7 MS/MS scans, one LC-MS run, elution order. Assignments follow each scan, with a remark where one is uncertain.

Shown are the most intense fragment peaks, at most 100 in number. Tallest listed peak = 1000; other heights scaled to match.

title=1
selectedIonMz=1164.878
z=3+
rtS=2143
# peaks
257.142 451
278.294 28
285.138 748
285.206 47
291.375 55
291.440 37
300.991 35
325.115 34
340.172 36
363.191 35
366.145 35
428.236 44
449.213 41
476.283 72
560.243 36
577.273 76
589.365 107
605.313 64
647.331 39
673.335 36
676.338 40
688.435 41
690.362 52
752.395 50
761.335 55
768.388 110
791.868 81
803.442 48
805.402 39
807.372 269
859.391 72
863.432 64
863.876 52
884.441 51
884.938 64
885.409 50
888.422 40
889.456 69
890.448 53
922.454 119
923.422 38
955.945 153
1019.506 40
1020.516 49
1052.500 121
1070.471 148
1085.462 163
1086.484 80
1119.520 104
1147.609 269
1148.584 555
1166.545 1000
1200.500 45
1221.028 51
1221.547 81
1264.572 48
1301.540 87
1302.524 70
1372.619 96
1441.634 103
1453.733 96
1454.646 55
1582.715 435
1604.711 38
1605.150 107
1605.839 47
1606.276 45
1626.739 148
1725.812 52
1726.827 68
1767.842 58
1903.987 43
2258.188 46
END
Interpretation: HFPEAGIHYPDSTTGDGKPLATDYN(deam)GNC(cam)SLEK
Confidence: highly likely
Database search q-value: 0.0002
Protein: NADH dehydrogenase [ubiquinone] 1 alpha subcomplex subunit 10, mitochondrial (NDUFA10, O95299)
Residues: 85-116
Fragment matches: 476.283 is y4, 807.372 is y7, 1085.462 is y9, 1200.500 is y10, 1301.540 is y11, 1582.715 is y14, 791.868 is y14++, 1767.842 is y16, 1221.028 is y23++, 1604.711 is y30++, 285.138 is b2, 1052.500 is b9, 1264.572 is b11, 955.945 is b18++, 257.142 is a2, 605.313 is PEAGIH internal

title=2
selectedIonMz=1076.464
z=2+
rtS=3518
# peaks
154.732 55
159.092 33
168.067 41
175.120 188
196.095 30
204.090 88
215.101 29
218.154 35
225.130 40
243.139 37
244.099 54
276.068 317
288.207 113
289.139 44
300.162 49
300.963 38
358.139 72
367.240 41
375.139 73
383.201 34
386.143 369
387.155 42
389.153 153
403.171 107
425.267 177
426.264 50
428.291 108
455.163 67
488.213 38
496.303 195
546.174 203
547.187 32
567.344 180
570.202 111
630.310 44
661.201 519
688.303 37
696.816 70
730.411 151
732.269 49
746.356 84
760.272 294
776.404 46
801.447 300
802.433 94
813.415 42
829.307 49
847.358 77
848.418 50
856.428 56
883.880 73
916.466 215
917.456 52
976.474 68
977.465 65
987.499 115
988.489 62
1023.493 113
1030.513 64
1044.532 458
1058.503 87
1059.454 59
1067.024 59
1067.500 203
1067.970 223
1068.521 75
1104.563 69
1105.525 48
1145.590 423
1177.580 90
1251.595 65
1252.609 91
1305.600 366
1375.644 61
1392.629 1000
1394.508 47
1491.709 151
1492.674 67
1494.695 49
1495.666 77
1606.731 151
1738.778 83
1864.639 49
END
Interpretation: C(pyrocam)ELC(cam)DVSC(cam)TGADAYAAHIR
Confidence: more likely than not
Fragment matches: 175.120 is y1, 288.207 is y2, 425.267 is y3, 496.303 is y4, 567.344 is y5, 730.411 is y6, 801.447 is y7, 916.466 is y8, 987.499 is y9, 1044.532 is y10, 1145.590 is y11, 1305.600 is y12, 1392.629 is y13, 696.816 is y13++, 1491.709 is y14, 746.356 is y14++, 1606.731 is y15, 883.880 is y16++, 386.143 is b3, 546.174 is b4, 661.201 is b5, 760.272 is b6, 1375.644 is y13-NH3, 688.303 is y13-NH3++, 829.307 is b7-H2O, 358.139 is a3, 276.068 is C(cam)D internal, 375.139 is C(cam)DV internal, 389.153 is LC(cam)D internal, 403.171 is ELC(cam) internal

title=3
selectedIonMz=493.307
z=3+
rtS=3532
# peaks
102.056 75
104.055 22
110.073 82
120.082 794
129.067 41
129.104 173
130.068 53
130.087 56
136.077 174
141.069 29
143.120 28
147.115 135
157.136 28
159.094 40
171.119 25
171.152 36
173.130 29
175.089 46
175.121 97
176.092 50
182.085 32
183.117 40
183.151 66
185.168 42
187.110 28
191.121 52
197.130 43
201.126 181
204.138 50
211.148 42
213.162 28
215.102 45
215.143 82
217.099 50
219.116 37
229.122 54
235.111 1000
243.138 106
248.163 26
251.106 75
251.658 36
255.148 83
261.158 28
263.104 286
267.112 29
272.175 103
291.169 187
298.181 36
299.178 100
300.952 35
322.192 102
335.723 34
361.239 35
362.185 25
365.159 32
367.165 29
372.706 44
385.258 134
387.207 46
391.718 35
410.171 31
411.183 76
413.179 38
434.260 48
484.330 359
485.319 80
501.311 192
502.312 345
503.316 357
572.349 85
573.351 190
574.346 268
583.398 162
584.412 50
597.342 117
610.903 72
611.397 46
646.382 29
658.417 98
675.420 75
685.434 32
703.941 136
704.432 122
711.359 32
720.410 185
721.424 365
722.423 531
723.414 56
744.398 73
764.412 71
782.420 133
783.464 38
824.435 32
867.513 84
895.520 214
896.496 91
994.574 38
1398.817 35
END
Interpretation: AGELRPASLVVLPR
Confidence: highly likely
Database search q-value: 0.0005
Protein: D-glutamate cyclase, mitochondrial (DGLUCY, Q7Z3D6)
Residues: 33-46
Fragment matches: 175.121 is y1, 272.175 is y2, 385.258 is y3, 484.330 is y4, 583.398 is y5, 610.903 is y11++, 675.420 is y12++, 703.941 is y13++, 129.067 is b2, 782.420 is b8, 391.718 is b8++, 895.520 is b9, 994.574 is b10, 255.148 is y2-NH3, 764.412 is b8-H2O, 867.513 is a9, 102.056 is immonium E

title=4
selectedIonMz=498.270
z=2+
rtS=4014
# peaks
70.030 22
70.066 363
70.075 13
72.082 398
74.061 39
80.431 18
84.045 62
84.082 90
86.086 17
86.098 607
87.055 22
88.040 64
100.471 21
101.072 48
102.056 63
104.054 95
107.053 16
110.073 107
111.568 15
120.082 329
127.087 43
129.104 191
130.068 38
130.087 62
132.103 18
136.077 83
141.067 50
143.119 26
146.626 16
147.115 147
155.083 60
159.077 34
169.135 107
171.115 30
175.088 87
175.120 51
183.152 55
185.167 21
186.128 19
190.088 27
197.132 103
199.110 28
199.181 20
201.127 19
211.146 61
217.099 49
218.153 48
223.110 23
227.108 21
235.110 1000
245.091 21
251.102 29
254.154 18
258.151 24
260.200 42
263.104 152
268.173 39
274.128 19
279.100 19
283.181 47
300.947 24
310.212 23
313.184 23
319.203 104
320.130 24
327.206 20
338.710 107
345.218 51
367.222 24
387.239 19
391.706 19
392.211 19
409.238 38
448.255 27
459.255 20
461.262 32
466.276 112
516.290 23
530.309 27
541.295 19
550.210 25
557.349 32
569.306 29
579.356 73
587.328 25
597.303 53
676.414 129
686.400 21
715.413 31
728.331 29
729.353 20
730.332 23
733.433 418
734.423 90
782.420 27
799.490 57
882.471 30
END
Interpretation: DFGPLFTAK
Confidence: almost certain
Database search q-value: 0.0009
Protein: Plasma alpha-L-fucosidase (FUCA2, Q9BTY2)
Residues: 102-110
Fragment matches: 147.115 is y1, 218.153 is y2, 319.203 is y3, 466.276 is y4, 579.356 is y5, 676.414 is y6, 338.710 is y6++, 733.433 is y7, 367.222 is y7++, 263.104 is b2, 320.130 is b3, 129.104 is y1-H2O, 130.087 is y1-NH3, 201.127 is y2-NH3, 448.255 is y4-H2O, 715.413 is y7-H2O, 245.091 is b2-H2O, 88.040 is a1, 235.110 is a2, 127.087 is GP-CO internal, 155.083 is GP internal, 183.152 is PL-CO internal, 211.146 is PL internal, 530.309 is PLFTA internal, 70.066 is immonium P, 74.061 is immonium T, 84.082 is immonium K-NH3, 86.098 is immonium L/I, 120.082 is immonium F

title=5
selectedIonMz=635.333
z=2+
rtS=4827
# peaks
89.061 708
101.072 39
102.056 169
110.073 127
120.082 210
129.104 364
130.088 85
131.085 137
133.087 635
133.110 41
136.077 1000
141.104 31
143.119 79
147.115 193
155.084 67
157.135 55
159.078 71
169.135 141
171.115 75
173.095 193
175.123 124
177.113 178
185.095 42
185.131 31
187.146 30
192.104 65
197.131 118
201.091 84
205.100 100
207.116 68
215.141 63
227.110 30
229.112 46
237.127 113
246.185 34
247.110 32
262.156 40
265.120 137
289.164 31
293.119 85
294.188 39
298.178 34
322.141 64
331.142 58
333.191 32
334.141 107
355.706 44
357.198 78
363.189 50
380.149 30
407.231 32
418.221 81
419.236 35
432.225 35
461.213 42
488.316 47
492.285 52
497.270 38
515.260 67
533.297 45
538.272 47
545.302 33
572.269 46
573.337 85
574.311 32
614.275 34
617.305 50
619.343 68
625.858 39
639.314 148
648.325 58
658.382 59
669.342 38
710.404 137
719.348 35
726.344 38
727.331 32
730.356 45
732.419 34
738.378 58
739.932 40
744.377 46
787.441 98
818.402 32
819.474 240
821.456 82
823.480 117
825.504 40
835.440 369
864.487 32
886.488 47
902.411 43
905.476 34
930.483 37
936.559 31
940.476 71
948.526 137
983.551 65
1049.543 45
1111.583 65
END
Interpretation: SAYESLMEIVK
Confidence: highly likely
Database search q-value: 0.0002
Protein: Importin subunit beta-1 (KPNB1, Q14974)
Residues: 527-537
Fragment matches: 147.115 is y1, 246.185 is y2, 488.316 is y4, 619.343 is y5, 732.419 is y6, 819.474 is y7, 948.526 is y8, 1111.583 is y9, 159.078 is b2, 322.141 is b3, 129.104 is y1-H2O, 130.088 is y1-NH3, 930.483 is y8-H2O, 131.085 is a2, 380.149 is YES internal, 461.213 is ESLM internal, 102.056 is immonium E, 136.077 is immonium Y

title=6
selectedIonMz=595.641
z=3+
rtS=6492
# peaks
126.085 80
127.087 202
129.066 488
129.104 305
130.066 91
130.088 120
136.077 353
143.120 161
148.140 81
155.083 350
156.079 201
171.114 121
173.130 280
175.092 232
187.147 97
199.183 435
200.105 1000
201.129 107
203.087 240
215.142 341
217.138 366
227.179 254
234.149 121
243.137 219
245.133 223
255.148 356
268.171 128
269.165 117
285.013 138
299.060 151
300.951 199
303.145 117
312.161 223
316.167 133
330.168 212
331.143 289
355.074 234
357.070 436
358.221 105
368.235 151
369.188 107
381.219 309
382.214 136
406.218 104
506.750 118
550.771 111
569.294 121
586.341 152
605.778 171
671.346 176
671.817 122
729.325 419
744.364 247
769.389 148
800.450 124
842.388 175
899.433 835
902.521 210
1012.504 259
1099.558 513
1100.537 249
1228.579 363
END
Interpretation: GAAMIIESLGLC(cam)YHLH
Confidence: almost certain
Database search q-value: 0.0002
Protein: LIM domain only protein 7 (LMO7, Q8WWI1)
Residues: 1624-1639
Fragment matches: 156.079 is y1, 269.165 is y2, 406.218 is y3, 569.294 is y4, 729.325 is y5, 842.388 is y6, 899.433 is y7, 1012.504 is y8, 506.750 is y8++, 1099.558 is y9, 1228.579 is y10, 671.346 is y11++, 129.066 is b2, 200.105 is b3, 331.143 is b4, 605.778 is y10-H2O++, 330.168 is IES internal, 358.221 is MII internal, 136.077 is immonium Y

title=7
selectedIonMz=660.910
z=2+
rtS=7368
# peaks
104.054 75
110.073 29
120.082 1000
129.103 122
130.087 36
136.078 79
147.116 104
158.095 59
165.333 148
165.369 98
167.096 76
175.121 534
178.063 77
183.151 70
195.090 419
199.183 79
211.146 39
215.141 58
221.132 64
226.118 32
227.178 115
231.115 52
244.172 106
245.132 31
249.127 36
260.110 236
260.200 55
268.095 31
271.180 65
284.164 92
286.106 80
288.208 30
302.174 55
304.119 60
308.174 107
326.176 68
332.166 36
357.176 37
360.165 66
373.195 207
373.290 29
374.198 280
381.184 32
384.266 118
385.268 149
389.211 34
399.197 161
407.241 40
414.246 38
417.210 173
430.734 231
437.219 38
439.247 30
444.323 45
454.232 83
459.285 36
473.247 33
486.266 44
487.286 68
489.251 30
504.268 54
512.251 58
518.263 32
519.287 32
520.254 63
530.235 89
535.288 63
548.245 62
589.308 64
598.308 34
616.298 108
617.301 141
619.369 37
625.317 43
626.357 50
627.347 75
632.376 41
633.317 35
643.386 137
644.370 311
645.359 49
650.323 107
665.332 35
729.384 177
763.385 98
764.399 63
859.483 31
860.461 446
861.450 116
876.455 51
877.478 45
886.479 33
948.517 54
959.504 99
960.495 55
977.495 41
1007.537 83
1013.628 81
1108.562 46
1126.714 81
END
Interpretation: GHLEEVVLALLK
Confidence: highly likely
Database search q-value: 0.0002
Protein: Annexin A1 (ANXA1, P04083)
Residues: 102-113
Fragment matches: 147.116 is y1, 260.200 is y2, 373.290 is y3, 444.323 is y4, 1013.628 is y9, 1126.714 is y10, 195.090 is b2, 308.174 is b3, 437.219 is b4, 665.332 is b6, 764.399 is b7, 877.478 is b8, 439.247 is b8++, 948.517 is b9, 129.103 is y1-H2O, 130.087 is y1-NH3, 548.245 is b5-H2O, 859.483 is b8-H2O, 167.096 is a2, 110.073 is immonium H

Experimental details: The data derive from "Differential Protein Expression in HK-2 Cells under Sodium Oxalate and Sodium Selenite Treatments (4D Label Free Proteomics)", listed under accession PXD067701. The sample derives from Homo sapiens. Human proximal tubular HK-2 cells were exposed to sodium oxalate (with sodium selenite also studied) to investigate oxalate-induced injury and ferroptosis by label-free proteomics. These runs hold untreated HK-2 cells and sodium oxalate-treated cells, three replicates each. Urea lysis, FASP trypsin digestion; nanoLC (EASY nLC 1200, 30 cm C18, 150 min gradient) on Q Exactive HF-X, data-dependent acquisition, HCD top 60. Sample conditions: strain: HK-2; material: cells. Proteins were proteolysed with trypsin. The peptide ions were fragmented by HCD.